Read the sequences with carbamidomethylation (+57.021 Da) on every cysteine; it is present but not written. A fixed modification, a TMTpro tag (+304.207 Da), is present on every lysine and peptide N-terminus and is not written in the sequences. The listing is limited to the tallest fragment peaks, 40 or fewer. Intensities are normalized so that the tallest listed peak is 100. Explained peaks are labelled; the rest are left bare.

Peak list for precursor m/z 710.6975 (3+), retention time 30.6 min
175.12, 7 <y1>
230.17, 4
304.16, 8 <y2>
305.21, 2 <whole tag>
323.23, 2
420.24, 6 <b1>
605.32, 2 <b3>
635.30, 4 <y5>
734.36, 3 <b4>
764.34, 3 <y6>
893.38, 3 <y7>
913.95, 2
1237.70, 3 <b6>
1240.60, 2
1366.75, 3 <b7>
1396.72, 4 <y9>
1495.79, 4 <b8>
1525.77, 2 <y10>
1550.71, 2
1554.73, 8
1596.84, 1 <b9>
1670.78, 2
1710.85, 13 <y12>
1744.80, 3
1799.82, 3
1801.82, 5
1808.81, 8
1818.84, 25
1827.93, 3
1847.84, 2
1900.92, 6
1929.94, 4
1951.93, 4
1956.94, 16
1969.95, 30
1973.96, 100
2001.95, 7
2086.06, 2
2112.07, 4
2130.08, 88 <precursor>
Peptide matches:
1) DGQEAKEETTEER [99%]
PTMs: only the fixed ones | Precursor error: -1.3 ppm | Explained intensity: 39% | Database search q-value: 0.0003 | Precursor neutral mass: 2129.071 Da | Order not shown by the fragments: G2-Q3, A5-K6, T10-E11

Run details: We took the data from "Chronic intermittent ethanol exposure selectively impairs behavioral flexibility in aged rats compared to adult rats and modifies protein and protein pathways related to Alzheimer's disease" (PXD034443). The sample material stems from Rattus norvegicus. Cleavage enzyme: trypsin. The spectra were recorded on Q Exactive HF.